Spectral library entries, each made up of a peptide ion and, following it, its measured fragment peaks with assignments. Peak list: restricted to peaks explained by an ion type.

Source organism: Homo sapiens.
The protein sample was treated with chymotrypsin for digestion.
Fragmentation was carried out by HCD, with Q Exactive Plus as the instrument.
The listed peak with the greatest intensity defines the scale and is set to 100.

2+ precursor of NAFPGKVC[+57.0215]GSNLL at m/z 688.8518
120.081	100	imm F
132.102	4	y1
158.092	43	a2
169.061	2	b2-NH3
186.087	64	b2
200.139	3	int. NL-CO
228.134	3	int. NL
245.185	8	y2
259.103	2	int. GSN
283.176	12	int. PGK
305.160	2	a3
315.143	12	b3-H2O
316.128	18	b3-NH3
333.155	89	b3
372.190	2	int. GSNL
382.244	6	int. PGKV
419.134	2	int. C[+57.0215]GSN
513.768	2	y10-H2O^2
514.269	4	y10-NH3^2
522.778	11	y10^2
542.274	7	int. PGKVC[+57.0215]
596.313	4	y11^2
599.297	3	int. PGKVC[+57.0215]G
623.301	1	b12^2
646.286	3	y6-NH3
663.312	7	y6
714.393	3	b7
762.382	2	y7
874.422	2	b8
890.475	3	y8
1018.469	2	b10
1026.541	5	y10-H2O
1027.522	13	y10-NH3
1044.547	91	y10
1115.492	2	b11-NH3
1132.515	8	b11
1191.619	5	y11
Est. probability: 99%

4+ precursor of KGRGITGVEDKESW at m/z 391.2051
102.055	99	imm E
159.091	90	imm W
205.097	43	y1
292.128	16	y2
298.187	13	b6-H2O^2
298.681	11	b6-NH3^2
307.193	13	b6^2
326.697	34	b7-H2O^2
327.192	38	b7-NH3^2
335.703	100	b7^2
355.160	25	int. EDK-H2O
373.172	19	int. EDK
376.728	11	b8-NH3^2
385.238	78	b8^2
441.246	13	b9-NH3^2
449.758	14	b9^2
460.201	9	int. DKES
498.270	10	b10-H2O^2
498.760	10	b10-NH3^2
507.271	27	b10^2
549.266	11	y4
653.375	37	b7-NH3
664.288	31	y5
670.399	30	b7
775.325	19	y6-H2O
793.334	13	y6
1013.532	9	b10
Est. probability: 99%